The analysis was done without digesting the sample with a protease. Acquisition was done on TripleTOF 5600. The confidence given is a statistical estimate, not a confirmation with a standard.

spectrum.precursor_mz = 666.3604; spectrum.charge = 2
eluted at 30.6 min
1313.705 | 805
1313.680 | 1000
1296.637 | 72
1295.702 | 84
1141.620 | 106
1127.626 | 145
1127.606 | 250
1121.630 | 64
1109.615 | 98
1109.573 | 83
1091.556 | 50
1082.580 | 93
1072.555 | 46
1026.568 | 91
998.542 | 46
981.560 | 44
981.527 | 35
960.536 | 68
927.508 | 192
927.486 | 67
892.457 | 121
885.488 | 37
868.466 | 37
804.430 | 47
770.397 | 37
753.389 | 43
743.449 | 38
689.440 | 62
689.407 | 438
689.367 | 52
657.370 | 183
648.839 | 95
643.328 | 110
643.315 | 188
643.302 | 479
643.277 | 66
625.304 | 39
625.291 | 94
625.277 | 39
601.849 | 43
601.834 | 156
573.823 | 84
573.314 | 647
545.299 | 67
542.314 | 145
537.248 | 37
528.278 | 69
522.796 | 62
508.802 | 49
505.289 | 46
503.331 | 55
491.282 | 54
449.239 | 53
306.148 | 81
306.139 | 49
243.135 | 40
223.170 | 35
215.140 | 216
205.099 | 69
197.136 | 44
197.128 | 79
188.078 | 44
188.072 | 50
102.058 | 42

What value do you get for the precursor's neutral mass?
1330.706 Da, the result of (m/z minus 1.00728) times 2.

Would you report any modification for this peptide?
No, none to report.

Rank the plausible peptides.
ELERDKRVTW, very high

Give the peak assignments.
y1 205.099; a2 215.140; b2 243.135; y2 306.148; b4 528.278; y8^2 545.299; y9^2 601.834; b5-H2O 625.291; b5 643.302; y5 689.407; b6-H2O 753.389; y6 804.430; b7 927.508; y7 960.536; b8 1026.568; y8-NH3 1072.555; b9-H2O 1109.615; b9 1127.626

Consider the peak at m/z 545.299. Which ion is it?
The annotation at m/z 545.299 is y8^2, which stands for the last 8 residues (ERDKRVTW), charge 2+.

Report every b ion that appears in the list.
b2, b4, b5, b7, b8 and b9.